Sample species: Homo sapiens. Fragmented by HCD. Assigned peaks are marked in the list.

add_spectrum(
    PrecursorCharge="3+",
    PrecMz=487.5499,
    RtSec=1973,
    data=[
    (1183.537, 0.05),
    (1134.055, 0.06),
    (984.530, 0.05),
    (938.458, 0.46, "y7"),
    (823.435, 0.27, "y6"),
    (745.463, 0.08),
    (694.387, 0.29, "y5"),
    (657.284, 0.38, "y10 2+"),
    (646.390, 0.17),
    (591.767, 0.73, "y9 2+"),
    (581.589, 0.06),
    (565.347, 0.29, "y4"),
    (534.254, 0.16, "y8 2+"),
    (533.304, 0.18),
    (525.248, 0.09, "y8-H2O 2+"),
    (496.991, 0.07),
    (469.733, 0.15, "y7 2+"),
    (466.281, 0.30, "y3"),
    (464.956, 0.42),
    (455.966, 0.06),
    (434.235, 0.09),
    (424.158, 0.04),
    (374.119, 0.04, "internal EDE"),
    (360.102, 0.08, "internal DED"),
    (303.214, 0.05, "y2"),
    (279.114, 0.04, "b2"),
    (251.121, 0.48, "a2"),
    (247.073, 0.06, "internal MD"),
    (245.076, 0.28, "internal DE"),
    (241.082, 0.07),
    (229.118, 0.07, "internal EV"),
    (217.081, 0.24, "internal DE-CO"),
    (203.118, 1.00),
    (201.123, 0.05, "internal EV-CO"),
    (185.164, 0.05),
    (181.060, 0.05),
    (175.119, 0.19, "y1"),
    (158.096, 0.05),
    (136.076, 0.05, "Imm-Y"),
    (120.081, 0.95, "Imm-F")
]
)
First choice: FMDEDEEVYKR
How sure: 99%
Not ruled out: none close
Mods: none; Cleavages seen: 10 of 10; Taxon: Homo sapiens; Precursor neutral mass: 1459.628 Da